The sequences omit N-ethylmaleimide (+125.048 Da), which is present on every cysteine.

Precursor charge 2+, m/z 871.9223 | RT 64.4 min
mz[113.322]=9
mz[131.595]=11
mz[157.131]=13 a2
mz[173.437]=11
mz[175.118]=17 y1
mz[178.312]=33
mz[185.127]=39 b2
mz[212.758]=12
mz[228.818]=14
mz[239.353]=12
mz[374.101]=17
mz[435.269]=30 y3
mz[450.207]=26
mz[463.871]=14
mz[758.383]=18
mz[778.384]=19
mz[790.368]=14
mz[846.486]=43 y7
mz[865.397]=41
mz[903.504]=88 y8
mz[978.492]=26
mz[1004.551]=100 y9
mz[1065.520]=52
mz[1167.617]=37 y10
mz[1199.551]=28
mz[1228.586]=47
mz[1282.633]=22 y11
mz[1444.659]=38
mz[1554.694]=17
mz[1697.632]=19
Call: LAEM(ox)DYTGPNSIFIR, 0.99
PTMs: oxidation on M4
Formula: C77H119N19O25S
Precursor mass error: -2.6 ppm
Matched intensity: 45%
Measured neutral mass: 1741.830 Da
Residues the ladder does not order: L1-A2, E3-M4, P9-I12, F13-I14

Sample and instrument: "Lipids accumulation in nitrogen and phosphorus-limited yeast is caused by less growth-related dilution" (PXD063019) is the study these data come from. The study covers Yarrowia lipolytica and Rhodotorula toruloides. Conditions of this sample: strain: IFO0880; material: cells; method: label-free data-dependent acquisition, Orbitrap Fusion Lumos. The proteins were cleaved with trypsin. Precursors were fragmented using HCD.